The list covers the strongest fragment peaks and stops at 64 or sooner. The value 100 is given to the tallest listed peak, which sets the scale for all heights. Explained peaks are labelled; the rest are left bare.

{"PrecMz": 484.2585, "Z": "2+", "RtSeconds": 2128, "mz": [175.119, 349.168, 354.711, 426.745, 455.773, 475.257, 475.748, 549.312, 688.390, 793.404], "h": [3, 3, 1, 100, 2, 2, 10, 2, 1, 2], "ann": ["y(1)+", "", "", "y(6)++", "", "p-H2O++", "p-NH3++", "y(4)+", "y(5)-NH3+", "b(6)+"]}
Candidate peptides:
* DFRFNIR 0.95
Mods: none; Elemental formula: C44H66N14O11; Monoisotopic mass: 966.5035 Da; Precursor error: -1.1 ppm; Share of listed intensity explained: 95%; Bonds covered: 3 of 6; Observed mass: 966.502 Da

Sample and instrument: Dissociation method: HCD. Sample: chemically synthesised peptides.